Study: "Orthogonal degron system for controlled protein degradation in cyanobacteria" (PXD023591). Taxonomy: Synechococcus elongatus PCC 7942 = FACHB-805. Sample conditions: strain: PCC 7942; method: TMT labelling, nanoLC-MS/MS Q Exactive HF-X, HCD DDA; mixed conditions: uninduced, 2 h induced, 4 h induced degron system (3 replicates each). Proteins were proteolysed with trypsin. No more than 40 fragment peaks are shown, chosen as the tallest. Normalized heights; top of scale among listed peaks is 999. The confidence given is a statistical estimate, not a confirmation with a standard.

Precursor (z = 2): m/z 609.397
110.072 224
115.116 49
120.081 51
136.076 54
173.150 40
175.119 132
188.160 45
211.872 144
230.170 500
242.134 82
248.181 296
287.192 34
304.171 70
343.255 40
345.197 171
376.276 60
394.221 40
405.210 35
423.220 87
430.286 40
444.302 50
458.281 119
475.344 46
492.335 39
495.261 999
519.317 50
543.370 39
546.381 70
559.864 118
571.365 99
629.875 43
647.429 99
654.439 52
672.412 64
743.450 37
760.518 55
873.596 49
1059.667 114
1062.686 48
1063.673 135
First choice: (tmt)-DLLTAK(tmt)V (99%)
Chemical formula: C50[13C]8H102N10[15N]2O15 | Calculated mass: 1216.7797 Da | Protein match: Pyruvate/2-oxoglutarate dehydrogenase complex dehydrogenase (E1) component (Synpcc7942_0143, Q31RZ4) | Protein positions: 320-326 | Taxon: Synechococcus elongatus
Fragment matches:
mz,ion
475.344,y2
546.381,y3
647.429,y4
760.518,y5
873.596,y6
345.197,b1
458.281,b2
571.365,b3
672.412,b4
743.450,b5
430.286,a2
543.370,a3
230.170,intact tag